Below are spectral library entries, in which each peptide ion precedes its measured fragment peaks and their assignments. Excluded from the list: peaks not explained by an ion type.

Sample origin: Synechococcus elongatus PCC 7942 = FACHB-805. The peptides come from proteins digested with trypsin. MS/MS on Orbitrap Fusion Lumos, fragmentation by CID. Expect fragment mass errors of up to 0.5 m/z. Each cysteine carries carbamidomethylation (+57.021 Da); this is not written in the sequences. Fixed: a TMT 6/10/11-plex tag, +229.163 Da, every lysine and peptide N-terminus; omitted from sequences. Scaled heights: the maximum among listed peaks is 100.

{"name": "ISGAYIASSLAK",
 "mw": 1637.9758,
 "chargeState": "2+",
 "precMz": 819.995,
 "m_z": [721.4, 805.5, 1296.7, 734.5, 834.5, 558.3, 905.5, 806.5, 447.4, 918.6, 811.2, 376.3, 1081.6, 1297.7, 722.5, 343.2, 647.5, 1209.7, 1082.7, 835.5, 906.6, 919.7, 735.5, 487.3, 1263.9, 1174.7, 992.6, 430.3, 560.4, 315.2, 530.5, 693.4, 1079.6, 559.4, 1210.7, 1264.8, 1152.8, 1061.6, 1192.8, 1175.7, 648.5, 993.5, 1080.7, 1062.7],
 "h": [100, 96, 75, 65, 63, 53, 50, 48, 46, 46, 45, 37, 36, 35, 35, 31, 29, 25, 25, 24, 22, 22, 21, 21, 20, 19, 19, 18, 17, 16, 16, 15, 14, 14, 13, 13, 13, 12, 11, 9, 7, 7, 6, 6],
 "ion": ["b5", "y6", "y11", "y5", "b6", "b4", "b7", "y6 13C", "y2", "y7", "parent-H2O++", "y1", "y8", "y11 13C", "b5 13C", "b1", "y4", "y10", "y8 13C", "b6 13C", "b7 13C", "y7 13C", "y5 13C", "b3", "b11", "b10-H2O", "b8", "b2", "y3", "a1", "a4", "a5", "b9", "b4 13C", "y10 13C", "b11 13C", "y9", "b9-H2O", "b10", "b10-H2O 13C", "y4 13C", "b8 13C", "b9 13C", "b9-H2O 13C"]}
Probability correct: 99%

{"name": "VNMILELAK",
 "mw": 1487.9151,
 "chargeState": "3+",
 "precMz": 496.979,
 "m_z": [376.3, 557.5, 521.9, 447.4, 377.2, 929.6, 448.5, 560.4, 443.4, 687.4, 930.6, 329.3],
 "h": [100, 85, 65, 60, 20, 17, 12, 12, 11, 10, 8, 8],
 "ion": ["y1", "b8++", "b7++", "y2", "y1 13C", "b6", "y2 13C", "y3", "b2", "b4", "b6 13C", "b1"]}
Probability correct: 99%

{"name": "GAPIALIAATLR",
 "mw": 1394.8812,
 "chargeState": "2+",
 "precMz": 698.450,
 "m_z": [1038.7, 1039.7, 752.6, 358.3, 330.3, 639.5, 689.7, 568.5, 287.2, 865.6, 644.5, 753.6, 936.7, 828.6, 1109.8, 757.6, 1007.7, 640.5, 611.4, 540.4, 866.6, 1108.9, 531.4, 937.7, 471.4],
 "h": [100, 57, 51, 48, 41, 39, 35, 30, 29, 27, 25, 22, 20, 19, 14, 14, 13, 13, 13, 11, 11, 11, 10, 10, 9],
 "ion": ["y10", "y10 13C", "b6", "b2", "a2", "b5", "parent-H2O++", "b4", "b1", "b7", "y6", "b6 13C", "b8", "y8", "y11", "y7", "b9", "b5 13C", "a5", "a4", "b7 13C", "b10", "y5", "b8 13C", "y9++"]}
Probability correct: 99%